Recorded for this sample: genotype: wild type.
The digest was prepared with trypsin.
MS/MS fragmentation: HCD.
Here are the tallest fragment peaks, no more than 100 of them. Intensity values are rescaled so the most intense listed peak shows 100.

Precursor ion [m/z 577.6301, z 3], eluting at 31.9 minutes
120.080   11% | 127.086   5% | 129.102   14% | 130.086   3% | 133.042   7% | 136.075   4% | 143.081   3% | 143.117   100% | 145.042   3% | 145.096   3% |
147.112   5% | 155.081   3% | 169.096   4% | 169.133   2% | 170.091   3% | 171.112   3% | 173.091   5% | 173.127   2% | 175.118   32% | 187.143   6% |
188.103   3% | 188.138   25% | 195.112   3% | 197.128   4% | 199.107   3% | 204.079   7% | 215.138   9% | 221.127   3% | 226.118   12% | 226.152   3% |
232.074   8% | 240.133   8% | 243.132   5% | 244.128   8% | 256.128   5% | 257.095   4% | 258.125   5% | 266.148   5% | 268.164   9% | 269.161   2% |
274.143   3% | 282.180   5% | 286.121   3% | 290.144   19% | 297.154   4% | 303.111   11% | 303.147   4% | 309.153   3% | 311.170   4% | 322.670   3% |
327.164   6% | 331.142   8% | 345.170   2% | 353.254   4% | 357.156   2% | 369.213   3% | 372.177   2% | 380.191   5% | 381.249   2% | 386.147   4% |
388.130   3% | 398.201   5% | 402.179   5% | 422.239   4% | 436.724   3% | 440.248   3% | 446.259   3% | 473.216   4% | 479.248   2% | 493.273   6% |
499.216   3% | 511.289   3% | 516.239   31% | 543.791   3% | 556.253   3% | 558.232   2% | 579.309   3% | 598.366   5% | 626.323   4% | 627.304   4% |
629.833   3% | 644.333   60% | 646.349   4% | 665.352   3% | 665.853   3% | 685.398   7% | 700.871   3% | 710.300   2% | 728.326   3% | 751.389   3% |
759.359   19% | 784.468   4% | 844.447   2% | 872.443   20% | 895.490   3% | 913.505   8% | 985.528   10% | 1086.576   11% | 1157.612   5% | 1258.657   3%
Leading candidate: [+57.0215]-LC[+57.0215]AATATILDKPEDR
Reliability: 90%
Modifications: carbamidomethylation on the N-terminus and carbamidomethylation on C2 | Chemical formula: C72H123N21O26S | Theoretical neutral mass: 1729.8669 Da | Matched intensity: 62%
Peak identities: 175.118 y_1 +R | 290.144 y_2 +D | 516.239 y_4 +PE | 644.333 y_5 +K | 322.670 y_5^2 | 759.359 y_6 +D | 872.443 y_7 +L | 436.724 y_7^2 | 985.528 y_8 +I | 1086.576 y_9 +T | 543.791 y_9^2 | 1157.612 y_10 +A | 579.309 y_10^2 | 1258.657 y_11 +T | 629.833 y_11^2 | 665.352 y_12^2 +A | 700.871 y_13^2 +A | 171.112 b_1 +[+57.0215]-L | 331.142 b_2 +C[+57.0215] | 402.179 b_3 +A | 473.216 b_4 +A | 499.216 y_4-NH3 | 626.323 y_5-H2O | 556.253 b_5-H2O | 143.117 a_1 | 303.147 a_2 | 143.081 int. AA | 145.096 int. AT-CO | 155.081 int. AT-H2O | 173.091 int. AT | 187.143 int. TI-CO | 197.128 int. TI-H2O | 204.079 int. C[+57.0215]A-CO | 215.138 int. TI | 226.152 int. KP | 232.074 int. C[+57.0215]A | 244.128 int. DK | 303.111 int. C[+57.0215]AA | 133.042 C(cam) immonium | 665.853 y_12^2+i